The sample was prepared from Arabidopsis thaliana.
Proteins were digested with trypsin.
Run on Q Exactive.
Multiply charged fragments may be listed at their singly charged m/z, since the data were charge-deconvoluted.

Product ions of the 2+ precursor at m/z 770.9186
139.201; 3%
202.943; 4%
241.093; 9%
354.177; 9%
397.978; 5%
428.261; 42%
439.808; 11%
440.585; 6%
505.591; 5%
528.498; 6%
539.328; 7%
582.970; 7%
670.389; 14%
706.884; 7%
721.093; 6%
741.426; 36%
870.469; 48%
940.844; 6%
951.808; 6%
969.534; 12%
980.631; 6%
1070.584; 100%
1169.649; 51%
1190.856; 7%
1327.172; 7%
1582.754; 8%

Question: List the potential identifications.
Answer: GNSIVTVEALEPVGR
Confidence: 0.99

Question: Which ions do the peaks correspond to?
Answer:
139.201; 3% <n/a>
202.943; 4% <n/a>
241.093; 9% <b3-H2O>
354.177; 9% <b4-H2O>
397.978; 5% <n/a>
428.261; 42% <y4>
439.808; 11% <n/a>
440.585; 6% <n/a>
505.591; 5% <n/a>
528.498; 6% <n/a>
539.328; 7% <n/a>
582.970; 7% <n/a>
670.389; 14% <y6>
706.884; 7% <n/a>
721.093; 6% <n/a>
741.426; 36% <y7>
870.469; 48% <y8>
940.844; 6% <n/a>
951.808; 6% <n/a>
969.534; 12% <y9>
980.631; 6% <n/a>
1070.584; 100% <y10>
1169.649; 51% <y11>
1190.856; 7% <n/a>
1327.172; 7% <n/a>
1582.754; 8% <n/a>

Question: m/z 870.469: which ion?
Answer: It is y8 at m/z 870.469: the last 8 residues (EALEPVGR), charge 1+.

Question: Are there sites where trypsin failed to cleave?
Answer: Missed cleavages: none.